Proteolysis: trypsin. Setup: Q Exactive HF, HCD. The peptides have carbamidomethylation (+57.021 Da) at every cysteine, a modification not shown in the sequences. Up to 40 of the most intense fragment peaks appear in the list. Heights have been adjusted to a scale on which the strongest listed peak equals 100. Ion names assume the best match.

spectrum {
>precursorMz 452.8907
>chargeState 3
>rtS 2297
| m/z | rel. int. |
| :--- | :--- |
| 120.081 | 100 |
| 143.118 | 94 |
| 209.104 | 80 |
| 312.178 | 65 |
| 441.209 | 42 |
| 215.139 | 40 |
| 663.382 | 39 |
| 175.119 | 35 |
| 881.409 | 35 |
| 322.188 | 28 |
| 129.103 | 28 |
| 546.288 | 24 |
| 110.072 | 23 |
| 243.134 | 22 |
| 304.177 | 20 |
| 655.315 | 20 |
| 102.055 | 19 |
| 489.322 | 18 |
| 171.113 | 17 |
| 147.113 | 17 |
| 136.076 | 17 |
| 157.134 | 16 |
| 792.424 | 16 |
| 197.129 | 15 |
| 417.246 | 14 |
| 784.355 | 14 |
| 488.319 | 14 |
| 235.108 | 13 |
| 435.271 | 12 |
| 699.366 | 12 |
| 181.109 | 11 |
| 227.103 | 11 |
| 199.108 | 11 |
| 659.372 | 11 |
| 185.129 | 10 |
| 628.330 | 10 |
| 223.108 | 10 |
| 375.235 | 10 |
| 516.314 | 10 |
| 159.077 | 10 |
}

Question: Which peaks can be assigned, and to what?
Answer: 102.055 (imm E); 110.072 (imm H); 120.081 (imm F); 143.118 (a2); 159.077 (internal TG); 171.113 (b2); 175.119 (y1); 197.129 (internal IT-H2O); 199.108 (internal PE-CO); 215.139 (internal IT); 227.103 (internal PE); 312.178 (y2); 441.209 (y7 2+); 655.315 (y5); 784.355 (y6); 881.409 (y7)

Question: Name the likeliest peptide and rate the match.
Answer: GITGFPEDIDHR 0.99